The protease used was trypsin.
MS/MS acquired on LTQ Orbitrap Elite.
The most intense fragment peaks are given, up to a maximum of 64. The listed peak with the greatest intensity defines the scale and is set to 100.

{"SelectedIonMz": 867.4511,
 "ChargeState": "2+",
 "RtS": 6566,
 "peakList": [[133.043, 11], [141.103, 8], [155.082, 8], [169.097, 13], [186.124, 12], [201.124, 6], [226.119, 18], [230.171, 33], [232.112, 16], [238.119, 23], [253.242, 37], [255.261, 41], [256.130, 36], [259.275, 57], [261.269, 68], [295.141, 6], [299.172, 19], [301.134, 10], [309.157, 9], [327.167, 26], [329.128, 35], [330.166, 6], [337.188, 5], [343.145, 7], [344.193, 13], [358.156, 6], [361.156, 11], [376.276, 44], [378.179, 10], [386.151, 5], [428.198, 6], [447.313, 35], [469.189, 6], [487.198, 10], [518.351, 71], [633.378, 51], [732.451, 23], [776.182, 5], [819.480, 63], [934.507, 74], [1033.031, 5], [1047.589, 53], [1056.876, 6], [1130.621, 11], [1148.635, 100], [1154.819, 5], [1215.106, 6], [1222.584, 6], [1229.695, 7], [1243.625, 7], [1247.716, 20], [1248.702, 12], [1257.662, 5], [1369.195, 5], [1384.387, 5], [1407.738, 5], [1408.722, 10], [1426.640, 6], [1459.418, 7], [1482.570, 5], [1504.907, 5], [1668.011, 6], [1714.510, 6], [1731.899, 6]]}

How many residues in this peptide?
15 amino acid residues.

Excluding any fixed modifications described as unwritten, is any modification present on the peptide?
Yes. Modification list: carbamidomethylation on C5 and a TMT 6/10/11-plex tag on K15.

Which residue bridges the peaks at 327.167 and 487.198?
Spacing 160.031 -> cysteine (C) with carbamidomethylation, residue mass 160.031.

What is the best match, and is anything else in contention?
TGPAC[+57.0215]VTLDSVDAAK[+229.1629]
Estimated probability: 99%

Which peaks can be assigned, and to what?
C(cam) immonium (133.043), internal PA-CO (141.103), internal GP (155.082), internal PA (169.097), internal VT (201.124), internal GPA (226.119), cleaved tag (230.171), b3-H2O (238.119), b3 (256.130), a4 (299.172), b4-H2O (309.157), b4 (327.167), internal PAC[+57.0215] (329.128), internal TLD (330.166), internal C[+57.0215]VT-H2O (343.145), internal C[+57.0215]VT (361.156), y1 (376.276), internal GPAC[+57.0215] (386.151), internal PAC[+57.0215]V (428.198), y2 (447.313), b5-H2O (469.189), b5 (487.198), y3 (518.351), y4 (633.378), y5 (732.451), y6 (819.480), y7 (934.507), y8 (1047.589), y9-H2O (1130.621), y9 (1148.635), y10-H2O (1229.695), y10 (1247.716), y11 (1407.738)

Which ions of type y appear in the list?
y1, y2, y3, y4, y5, y6, y7, y8, y9, y10 and y11.

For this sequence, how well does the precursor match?
The computed m/z is 867.4507; the error is therefore +0.5 ppm.